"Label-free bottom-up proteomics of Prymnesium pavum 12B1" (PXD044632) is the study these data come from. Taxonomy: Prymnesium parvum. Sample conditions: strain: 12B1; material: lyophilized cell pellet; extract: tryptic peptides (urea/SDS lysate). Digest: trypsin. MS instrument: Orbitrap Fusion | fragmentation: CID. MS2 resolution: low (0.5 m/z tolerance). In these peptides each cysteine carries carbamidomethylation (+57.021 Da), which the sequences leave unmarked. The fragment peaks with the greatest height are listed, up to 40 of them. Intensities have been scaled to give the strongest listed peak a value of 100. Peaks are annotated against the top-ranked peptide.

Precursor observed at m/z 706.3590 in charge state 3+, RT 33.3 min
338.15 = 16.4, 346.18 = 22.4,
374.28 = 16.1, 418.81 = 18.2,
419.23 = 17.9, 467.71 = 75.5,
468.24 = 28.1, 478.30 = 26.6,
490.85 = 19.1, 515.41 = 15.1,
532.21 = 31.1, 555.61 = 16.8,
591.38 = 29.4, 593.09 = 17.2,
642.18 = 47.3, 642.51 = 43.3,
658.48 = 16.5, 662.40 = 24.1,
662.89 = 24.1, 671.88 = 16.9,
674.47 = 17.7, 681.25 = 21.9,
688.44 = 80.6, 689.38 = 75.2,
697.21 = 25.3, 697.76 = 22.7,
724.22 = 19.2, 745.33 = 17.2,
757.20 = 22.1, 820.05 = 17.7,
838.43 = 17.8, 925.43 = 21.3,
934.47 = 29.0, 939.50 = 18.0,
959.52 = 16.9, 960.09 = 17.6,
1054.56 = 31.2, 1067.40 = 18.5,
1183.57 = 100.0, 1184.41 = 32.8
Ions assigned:
346.18: y3 +AKK
419.23: y8++
934.47: y9 +P
467.71: y9++
532.21: y10++ +E
745.33: y14++
959.52: y18++
757.20: b7
925.43: b9 +PA
1054.56: b10 +E
1183.57: b11 +E
671.88: y13-H2O++
681.25: y13++ or b13-NH3++
1184.41: b11 isotope
Candidates:
1) AKAEVEEPAEEPPAEPPAKK (90%)
Formula: C93H149N23O33
Theoretical neutral mass: 2116.0688 Da
Precursor error: -6.4 ppm
Explained intensity: 40%
Bond coverage: 8 of 19
Source protein: NAD(P)(+)--arginine ADP-ribosyltransferase (AB1Y20_013272, A0AB34IL50)
Residues: 112-131
Protein's organism: Prymnesium parvum
Neutral mass: 2116.055 Da